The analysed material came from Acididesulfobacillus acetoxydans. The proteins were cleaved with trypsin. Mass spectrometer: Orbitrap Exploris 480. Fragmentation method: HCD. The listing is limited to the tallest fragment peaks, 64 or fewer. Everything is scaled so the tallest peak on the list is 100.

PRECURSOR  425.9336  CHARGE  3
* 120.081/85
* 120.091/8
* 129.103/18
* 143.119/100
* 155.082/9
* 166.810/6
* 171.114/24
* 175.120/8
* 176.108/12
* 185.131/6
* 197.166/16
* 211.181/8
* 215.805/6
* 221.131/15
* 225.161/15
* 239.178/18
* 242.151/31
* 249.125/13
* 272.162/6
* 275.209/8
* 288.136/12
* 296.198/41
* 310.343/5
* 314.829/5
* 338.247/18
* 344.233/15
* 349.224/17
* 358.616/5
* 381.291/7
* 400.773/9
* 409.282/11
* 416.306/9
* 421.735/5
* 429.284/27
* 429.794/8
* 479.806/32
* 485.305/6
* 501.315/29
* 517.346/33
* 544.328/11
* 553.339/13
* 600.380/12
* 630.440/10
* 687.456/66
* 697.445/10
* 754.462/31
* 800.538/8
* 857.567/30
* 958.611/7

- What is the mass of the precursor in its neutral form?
  It is 1274.779 Da, since (m/z − 1.00728) × 3 gives that value.

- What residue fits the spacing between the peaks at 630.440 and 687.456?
  Difference 57.016, in line with glycine (G) (residue mass 57.021).

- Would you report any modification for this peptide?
  No, there is none to report.

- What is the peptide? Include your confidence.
  GLFTGLGITLKR, 0.99

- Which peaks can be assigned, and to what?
  - 120.08: immonium F
- 143.12: a2
- 171.11: b2
- 175.12: y1
- 221.13: internal FT-28
- 249.13: internal FT
- 272.16: internal TGL
- 344.23: y6(2+)
- 400.77: y7(2+)
- 416.31: y3
- 429.28: y8(2+)
- 479.81: y9(2+)
- 517.35: y4
- 544.33: y10-18(2+)
- 553.34: y10(2+)
- 630.44: y5
- 687.46: y6
- 800.54: y7
- 857.57: y8
- 958.61: y9

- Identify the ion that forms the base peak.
  What appears at m/z 143.119 is a2, namely the first 2 residues (GL), charge 1+, minus CO.